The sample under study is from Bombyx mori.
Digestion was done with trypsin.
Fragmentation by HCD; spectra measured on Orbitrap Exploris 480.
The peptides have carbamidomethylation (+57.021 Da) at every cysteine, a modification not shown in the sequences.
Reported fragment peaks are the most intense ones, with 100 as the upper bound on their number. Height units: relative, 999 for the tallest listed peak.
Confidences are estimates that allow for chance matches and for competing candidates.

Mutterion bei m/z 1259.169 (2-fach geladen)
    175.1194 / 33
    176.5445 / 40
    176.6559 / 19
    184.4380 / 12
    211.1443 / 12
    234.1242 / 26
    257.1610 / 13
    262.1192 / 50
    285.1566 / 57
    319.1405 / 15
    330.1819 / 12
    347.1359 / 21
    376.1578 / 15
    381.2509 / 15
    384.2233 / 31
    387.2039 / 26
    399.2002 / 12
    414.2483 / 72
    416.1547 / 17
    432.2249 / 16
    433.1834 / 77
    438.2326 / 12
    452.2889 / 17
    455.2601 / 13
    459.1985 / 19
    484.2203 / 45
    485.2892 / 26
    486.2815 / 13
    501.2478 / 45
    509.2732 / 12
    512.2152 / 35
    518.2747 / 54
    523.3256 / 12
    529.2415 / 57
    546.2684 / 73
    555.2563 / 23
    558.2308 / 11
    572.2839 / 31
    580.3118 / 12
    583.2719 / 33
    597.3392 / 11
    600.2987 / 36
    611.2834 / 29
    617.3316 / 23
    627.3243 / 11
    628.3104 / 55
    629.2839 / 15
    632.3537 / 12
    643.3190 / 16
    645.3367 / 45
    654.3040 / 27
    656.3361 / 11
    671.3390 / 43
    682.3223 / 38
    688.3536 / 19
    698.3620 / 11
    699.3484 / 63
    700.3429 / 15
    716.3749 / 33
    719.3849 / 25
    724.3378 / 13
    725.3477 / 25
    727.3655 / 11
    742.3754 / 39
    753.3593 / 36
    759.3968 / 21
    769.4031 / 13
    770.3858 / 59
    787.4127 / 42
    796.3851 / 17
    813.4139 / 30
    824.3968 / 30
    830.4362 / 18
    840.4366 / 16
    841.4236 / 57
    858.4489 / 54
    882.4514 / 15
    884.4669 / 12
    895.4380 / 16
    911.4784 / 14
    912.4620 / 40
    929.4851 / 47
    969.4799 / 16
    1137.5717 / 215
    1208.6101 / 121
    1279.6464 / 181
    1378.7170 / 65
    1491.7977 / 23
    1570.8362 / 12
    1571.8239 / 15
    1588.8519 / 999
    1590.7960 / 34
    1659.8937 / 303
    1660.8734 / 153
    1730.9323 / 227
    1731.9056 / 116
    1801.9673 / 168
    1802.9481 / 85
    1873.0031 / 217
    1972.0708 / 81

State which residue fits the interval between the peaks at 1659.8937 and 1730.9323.
Spacing 71.0386 -> alanine (A), residue mass 71.0371.

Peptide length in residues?
26 amino acid residues.

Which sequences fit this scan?
NFNGLVAAAAPLVAAPASYSFAPAAR (confidence 0.99)

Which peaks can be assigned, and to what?
1588.8519 -> y16, 1659.8937 -> y17, 1730.9323 -> y18, 1873.0031 -> y20, 1137.5717 -> y11, 1279.6464 -> y13, 1801.9673 -> y19, 1208.6101 -> y12, 1972.0708 -> y21, 433.1834 -> b4, 546.2684 -> b5, 414.2483 -> y4, 1378.7170 -> y14, 699.3484 -> b7-NH3, 770.3858 -> b8-NH3, 529.2415 -> b5-NH3, 285.1566 -> internal NGL, 841.4236 -> b9-NH3, 628.3104 -> b6-NH3, 518.2747 -> a5, 858.4489 -> b9, 262.1192 -> b2, 929.4851 -> b10, 645.3367 -> b6, 787.4127 -> b8, 912.4620 -> b10-NH3, 175.1194 -> y1, 716.3749 -> b7, 384.2233 -> internal NGLV, 485.2892 -> y5, 234.1242 -> a2, 387.2039 -> internal FAPA, 719.3849 -> y7, 1491.7977 -> y15, 452.2889 -> internal PLVAA, 416.1547 -> b4-NH3, 969.4799 -> y9, 432.2249 -> internal FNGL, 840.4366 -> b9-H2O, 319.1405 -> internal FNG, 1571.8239 -> y16-NH3, 882.4514 -> y8, 381.2509 -> internal APLV, 911.4784 -> b10-H2O, 769.4031 -> b8-H2O, 1570.8362 -> y16-H2O, 632.3537 -> y6, 211.1443 -> internal PL, 627.3243 -> b6-H2O, 698.3620 -> b7-H2O

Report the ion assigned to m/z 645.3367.
The peak at m/z 645.3367 is the ion b6, which here means the first 6 residues (NFNGLV), charge 1+.

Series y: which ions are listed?
y1, y4, y5, y6, y7, y8, y9, y11, y12, y13, y14, y15, y16, y17, y18, y19, y20 and y21.

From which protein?
Putative cuticle protein (BmorCPH21, C0H6H7), residues 61 to 86.

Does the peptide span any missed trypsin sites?
Zero missed sites.